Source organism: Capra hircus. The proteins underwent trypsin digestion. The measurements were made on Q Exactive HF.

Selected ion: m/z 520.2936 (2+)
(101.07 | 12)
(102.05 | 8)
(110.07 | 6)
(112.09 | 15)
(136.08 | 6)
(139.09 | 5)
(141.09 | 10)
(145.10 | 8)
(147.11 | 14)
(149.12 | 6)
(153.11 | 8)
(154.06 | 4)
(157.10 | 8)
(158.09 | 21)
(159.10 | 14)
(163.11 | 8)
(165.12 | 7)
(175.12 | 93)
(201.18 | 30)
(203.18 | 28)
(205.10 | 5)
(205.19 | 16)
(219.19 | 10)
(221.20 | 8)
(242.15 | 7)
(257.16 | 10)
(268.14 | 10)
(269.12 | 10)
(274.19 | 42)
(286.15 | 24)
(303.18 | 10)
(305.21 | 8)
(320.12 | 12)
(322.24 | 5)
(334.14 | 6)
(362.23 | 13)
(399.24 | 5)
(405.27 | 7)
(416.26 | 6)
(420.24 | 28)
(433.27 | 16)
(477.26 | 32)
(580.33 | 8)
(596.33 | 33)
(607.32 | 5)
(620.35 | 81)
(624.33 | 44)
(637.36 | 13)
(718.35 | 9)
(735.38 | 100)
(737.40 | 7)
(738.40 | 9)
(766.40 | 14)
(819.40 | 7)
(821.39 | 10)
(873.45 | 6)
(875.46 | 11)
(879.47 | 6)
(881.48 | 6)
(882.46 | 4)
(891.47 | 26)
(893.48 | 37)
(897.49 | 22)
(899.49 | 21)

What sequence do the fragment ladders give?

The 2+ precursor ion, m/z 520.2936, has neutral mass 1038.573 Da.

y ladder from the C-terminus, baseline water + proton = 19.018:
y1 175.12: +156.10 = R
y2 274.19: +99.07 = V
y? 607.32: +333.13 = a gap (could be F + W, or M(+15.99) + W, in either order)
Gap from the last y ion to MH+: 432.26 = a gap (could be Q, or A + G, after taking off the terminal +304.21, in either order)

b ladder, starting at 1.007 for a proton, read from the N-terminus:
b1 362.23: +361.22 = G with the terminal +304.21
b2 433.27: +71.04 = A
b3 580.33: +147.06 = F
b4 637.36: +57.03 = G
b5 766.40: +129.04 = E
How far from the last b ion to MH+ minus water? 255.17 = a gap (could be R + V, in either order)

(itraq8)-GAFGEVR matches; calculated mass 1038.576 Da.

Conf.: 98%
Peaks accounted for: y1+ = 175.12; y2+ = 274.19; y1-NH3+ = 158.09; b2+ = 433.27; R-NH3 immonium = 112.09; b5+ = 766.40; b1+ = 362.23; b4+ = 637.36; y2-NH3+ = 257.16; a5+ = 738.40; E immonium = 102.05; b3+ = 580.33; a2+ = 405.27; FGE internal = 334.14; y5+ = 607.32